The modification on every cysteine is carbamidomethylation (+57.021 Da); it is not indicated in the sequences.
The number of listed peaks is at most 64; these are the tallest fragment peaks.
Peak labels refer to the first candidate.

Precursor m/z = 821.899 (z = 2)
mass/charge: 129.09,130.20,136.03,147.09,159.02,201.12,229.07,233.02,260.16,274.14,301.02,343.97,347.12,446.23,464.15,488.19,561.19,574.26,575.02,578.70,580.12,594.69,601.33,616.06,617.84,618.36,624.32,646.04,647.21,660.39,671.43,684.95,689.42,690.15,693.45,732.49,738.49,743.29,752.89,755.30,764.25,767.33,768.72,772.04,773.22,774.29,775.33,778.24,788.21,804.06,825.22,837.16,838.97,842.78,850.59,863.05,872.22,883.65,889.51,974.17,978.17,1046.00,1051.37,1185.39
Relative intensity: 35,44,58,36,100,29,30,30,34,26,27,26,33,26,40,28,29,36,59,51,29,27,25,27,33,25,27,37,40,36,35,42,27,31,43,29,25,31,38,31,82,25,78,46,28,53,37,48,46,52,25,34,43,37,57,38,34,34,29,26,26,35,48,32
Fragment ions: 159.02 [imm. W] | 136.03 [imm. Y] | 1051.37 [y8+] | 147.09 [y1+] | 574.26 [b4-H2O+] | 129.09 [y1-H2O+] | 260.16 [y2+] | 690.15 [y5+] | 755.30 [b5+] | 561.19 [y4+] | 594.69 [y9++] | 274.14 [b2-H2O+] | 446.23 [y3+]
Match: QYYHYVVEDWLK 0.99
Calculated mass: 1641.7827 Da; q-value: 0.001; Protein: Uncharacterized protein (Tery_1943, Q113X7); Neutral mass: 1641.783 Da; Residues whose order the peaks leave open: Q1-Y3

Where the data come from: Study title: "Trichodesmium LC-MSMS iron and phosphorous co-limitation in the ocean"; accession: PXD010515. Sample from Trichodesmium erythraeum IMS101. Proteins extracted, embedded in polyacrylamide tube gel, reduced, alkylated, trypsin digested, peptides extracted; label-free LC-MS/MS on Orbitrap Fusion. Experimental condition: strain: IMS101. Peptides were produced with trypsin as the protease. Spectra from Orbitrap Fusion. Low-resolution MS/MS; allow 0.5 m/z on fragment masses.